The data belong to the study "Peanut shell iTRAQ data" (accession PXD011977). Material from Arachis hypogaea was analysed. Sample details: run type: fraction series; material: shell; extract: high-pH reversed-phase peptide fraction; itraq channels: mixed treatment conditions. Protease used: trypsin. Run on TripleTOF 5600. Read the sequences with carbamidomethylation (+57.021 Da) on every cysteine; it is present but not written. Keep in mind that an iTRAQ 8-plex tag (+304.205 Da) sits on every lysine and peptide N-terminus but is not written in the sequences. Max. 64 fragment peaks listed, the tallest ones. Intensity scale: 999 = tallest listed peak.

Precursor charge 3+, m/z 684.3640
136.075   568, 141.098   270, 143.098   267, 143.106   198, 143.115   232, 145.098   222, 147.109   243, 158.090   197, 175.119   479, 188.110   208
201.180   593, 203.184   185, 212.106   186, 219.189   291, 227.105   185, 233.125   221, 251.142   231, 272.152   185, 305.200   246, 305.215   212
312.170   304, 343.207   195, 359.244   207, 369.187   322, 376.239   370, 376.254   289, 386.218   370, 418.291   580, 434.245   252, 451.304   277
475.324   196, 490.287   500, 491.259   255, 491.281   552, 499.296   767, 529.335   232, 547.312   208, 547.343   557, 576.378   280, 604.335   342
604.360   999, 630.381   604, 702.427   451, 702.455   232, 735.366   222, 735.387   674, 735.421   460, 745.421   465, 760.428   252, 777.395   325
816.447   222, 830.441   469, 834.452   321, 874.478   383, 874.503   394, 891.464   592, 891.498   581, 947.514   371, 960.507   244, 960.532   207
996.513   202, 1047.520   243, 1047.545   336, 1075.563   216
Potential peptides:
  EGLMVGISSGAN[Deamidated]TVAALR, 80%
  another sequence or form, 20%
Neutral mass: 2050.070 Da
Matched peaks: 158.090 [y1-NH3], 175.119 [y1], 359.244 [y3], 491.281 [b2], 604.360 [b3], 630.381 [y6], 735.387 [b4], 745.421 [y7], 816.447 [y8], 891.498 [b6], 960.507 [y10], 1047.545 [y11]